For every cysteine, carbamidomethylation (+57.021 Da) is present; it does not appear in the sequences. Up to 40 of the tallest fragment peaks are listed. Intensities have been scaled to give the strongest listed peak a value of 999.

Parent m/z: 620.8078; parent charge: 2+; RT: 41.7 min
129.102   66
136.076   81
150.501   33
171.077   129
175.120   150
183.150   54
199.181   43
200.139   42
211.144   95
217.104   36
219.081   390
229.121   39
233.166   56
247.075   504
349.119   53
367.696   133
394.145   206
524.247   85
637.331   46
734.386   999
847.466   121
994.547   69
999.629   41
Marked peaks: y1 (175.120); int IP-CO (183.150); int IP (211.144); a2 (219.081); b2 (247.075); y6++ (367.696); b3 (394.145); y4 (524.247); y5 (637.331); y6 (734.386); y7 (847.466); y8 (994.547)
Peptide candidates:
#1 DMFIPLFSDR - confident
PTMs: none
Explained intensity: 82%
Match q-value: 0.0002
Residues the ladder does not order: D1-M2, F7-D9

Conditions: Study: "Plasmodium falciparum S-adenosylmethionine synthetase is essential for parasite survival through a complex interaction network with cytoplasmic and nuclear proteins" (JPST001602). Experimental condition: organism: Plasmodium falciparum; strain: NF54; extract: streptavidin pull-down of biotinylated proteins; method: nanoLC-MS/MS Orbitrap Exploris 480 DDA positive mode. enzyme=trypsin. The peptide ions were fragmented by HCD.